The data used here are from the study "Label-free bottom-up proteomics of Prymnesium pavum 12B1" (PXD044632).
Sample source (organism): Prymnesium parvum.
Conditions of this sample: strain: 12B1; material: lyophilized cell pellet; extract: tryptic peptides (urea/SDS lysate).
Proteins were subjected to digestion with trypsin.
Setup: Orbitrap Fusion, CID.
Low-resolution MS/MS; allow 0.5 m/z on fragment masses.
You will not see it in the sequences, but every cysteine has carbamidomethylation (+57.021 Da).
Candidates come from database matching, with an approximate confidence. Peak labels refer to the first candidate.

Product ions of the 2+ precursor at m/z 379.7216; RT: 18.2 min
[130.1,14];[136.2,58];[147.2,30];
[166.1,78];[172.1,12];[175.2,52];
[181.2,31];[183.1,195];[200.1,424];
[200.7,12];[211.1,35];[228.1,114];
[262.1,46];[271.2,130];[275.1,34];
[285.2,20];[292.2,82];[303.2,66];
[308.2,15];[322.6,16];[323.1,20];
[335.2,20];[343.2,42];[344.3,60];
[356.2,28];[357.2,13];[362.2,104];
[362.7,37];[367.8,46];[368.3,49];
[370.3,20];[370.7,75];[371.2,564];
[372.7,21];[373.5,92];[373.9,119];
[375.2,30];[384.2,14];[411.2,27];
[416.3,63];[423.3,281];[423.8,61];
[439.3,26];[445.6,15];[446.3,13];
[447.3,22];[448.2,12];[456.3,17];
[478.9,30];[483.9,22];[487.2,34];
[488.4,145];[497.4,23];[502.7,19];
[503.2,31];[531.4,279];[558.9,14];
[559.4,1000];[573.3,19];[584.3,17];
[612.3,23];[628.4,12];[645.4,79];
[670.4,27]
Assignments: 147.2 is y1 +K | 262.1 is y2 +D | 375.2 is y3 +I | 488.4 is y4 +I | 559.4 is y5 +A | 344.3 is y6(2+) +Q | 200.1 is b2 +AQ | 271.2 is b3 +A | 497.4 is b5 +II | 612.3 is b6 +D | 670.4 is y6-NH3 | 183.1 is b2-NH3 | 356.2 is a4 | 371.2 is precursor-H2O(2+)
ID: AQAIIDK
Match probability: 85%
Other contenders: AQALIDK (15%)
The sequence fits with Ile and with Leu.
Calculated mass: 757.4334 Da; Share of listed intensity explained: 53%; Bond coverage: 6 of 6; Measured neutral mass: 757.429 Da